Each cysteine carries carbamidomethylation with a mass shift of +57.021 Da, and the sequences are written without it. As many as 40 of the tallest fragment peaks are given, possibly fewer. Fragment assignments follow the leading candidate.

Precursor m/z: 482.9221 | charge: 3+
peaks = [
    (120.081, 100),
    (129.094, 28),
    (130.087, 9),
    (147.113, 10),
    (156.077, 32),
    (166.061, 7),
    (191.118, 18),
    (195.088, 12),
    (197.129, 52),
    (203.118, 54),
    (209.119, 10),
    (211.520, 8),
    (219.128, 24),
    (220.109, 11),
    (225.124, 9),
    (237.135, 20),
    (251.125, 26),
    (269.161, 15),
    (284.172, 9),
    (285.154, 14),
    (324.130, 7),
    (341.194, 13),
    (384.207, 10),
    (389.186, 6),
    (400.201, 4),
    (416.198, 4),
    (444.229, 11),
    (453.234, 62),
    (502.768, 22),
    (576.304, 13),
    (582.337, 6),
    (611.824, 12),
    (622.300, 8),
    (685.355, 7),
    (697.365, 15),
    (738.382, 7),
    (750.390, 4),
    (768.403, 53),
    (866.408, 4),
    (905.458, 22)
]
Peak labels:
  147.113 y1 +K
  284.172 y2 +H
  341.194 y3 +G
  582.337 y5 +QI
  697.365 y6 +D
  768.403 y7 +A
  905.458 y8 +H
  453.234 y8^2
  502.768 y9^2 +V
  576.304 y10^2 +F
  611.824 y11^2 +A
  225.124 b2 +(pyro)-QL
  750.390 b7
  130.087 y1-17
  219.128 y4-17^2
  444.229 y8-18^2
  197.129 a2
  195.088 int. GH
  237.135 int. VH
  324.130 int. HAD
  384.207 int. FVH
  120.081 imm(F)
Possible identities:
  (pyro)-QLAFVHADQIGHK [0.99]
Modifications: cyclisation to pyroglutamate on the N-terminus
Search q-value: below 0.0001
Protein match: ATP synthase gamma chain (atpG, Q57B87)
Residues: 147-159
Taxon: Brucella abortus
Neutral mass: 1445.744 Da
Order taken from the database: Q1-L2, Q9-I10

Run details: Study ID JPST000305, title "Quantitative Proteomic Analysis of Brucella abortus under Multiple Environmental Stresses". This sample is of Brucella abortus origin. Recorded for this sample: strain: 104-M; material: cells. The proteins were cleaved with trypsin. Run on Q Exactive.